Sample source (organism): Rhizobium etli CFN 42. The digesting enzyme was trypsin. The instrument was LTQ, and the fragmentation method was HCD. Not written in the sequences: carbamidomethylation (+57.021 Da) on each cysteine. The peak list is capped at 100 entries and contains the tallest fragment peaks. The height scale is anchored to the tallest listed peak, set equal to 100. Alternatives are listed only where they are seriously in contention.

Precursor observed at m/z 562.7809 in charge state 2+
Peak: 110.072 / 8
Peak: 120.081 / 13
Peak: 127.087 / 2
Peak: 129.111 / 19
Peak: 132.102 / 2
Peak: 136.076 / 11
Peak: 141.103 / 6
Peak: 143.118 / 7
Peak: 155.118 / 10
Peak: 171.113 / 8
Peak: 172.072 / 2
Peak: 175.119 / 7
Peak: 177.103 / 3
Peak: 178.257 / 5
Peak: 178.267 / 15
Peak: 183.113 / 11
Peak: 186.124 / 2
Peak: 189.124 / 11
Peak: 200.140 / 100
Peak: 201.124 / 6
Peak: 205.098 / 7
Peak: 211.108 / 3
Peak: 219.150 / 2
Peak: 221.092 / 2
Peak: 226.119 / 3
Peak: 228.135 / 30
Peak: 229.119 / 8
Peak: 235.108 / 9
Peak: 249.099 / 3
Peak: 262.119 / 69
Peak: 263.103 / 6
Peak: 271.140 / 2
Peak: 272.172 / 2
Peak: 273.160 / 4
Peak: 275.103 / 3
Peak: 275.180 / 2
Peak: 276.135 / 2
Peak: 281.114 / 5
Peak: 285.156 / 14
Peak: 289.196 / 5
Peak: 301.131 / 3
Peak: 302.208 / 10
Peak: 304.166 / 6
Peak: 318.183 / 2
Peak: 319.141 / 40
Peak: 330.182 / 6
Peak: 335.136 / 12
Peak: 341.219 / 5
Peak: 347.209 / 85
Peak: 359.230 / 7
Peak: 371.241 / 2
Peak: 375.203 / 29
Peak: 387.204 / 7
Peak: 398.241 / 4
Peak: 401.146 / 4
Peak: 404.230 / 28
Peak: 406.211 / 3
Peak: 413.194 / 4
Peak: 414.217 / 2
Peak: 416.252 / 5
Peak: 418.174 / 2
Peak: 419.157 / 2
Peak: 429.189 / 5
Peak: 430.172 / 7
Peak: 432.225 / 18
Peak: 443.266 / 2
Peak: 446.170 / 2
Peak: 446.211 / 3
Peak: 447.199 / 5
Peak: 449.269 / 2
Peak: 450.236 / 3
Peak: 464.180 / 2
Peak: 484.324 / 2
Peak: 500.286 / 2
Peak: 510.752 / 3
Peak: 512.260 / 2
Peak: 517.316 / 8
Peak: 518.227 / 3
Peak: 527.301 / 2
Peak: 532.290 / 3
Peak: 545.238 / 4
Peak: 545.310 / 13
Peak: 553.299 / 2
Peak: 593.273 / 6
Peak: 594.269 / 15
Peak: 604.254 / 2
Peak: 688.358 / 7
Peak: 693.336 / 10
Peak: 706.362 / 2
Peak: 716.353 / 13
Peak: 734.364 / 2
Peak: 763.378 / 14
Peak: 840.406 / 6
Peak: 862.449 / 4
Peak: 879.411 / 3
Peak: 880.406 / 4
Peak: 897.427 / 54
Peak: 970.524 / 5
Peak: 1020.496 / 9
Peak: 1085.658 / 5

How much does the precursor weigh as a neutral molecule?
Taking the proton mass 1.00728 off the m/z and then multiplying by 2 gives 1123.547 Da.

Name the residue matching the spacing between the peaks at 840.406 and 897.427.
Gap of 57.021 observed, consistent with residue mass 57.021 for glycine (G).

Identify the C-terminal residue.
Tyrosine, Y.

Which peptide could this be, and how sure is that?
NIGFVFQHY 0.99

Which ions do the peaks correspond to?
319.14 -> y2 | 447.20 -> y3 | 594.27 -> y4 | 693.34 -> y5 | 840.41 -> y6 | 897.43 -> y7 | 228.14 -> b2 | 285.16 -> b3 | 432.23 -> b4 | 301.13 -> y2-H2O | 429.19 -> y3-H2O | 430.17 -> y3-NH3 | 880.41 -> y7-NH3 | 211.11 -> b2-NH3 | 414.22 -> b4-H2O | 200.14 -> a2 | 404.23 -> a4 | 304.17 -> internal GFV | 318.18 -> internal IGF | 375.20 -> internal VFQ | 413.19 -> internal FQH | 512.26 -> internal VFQH | 110.07 -> immonium H | 120.08 -> immonium F | 136.08 -> immonium Y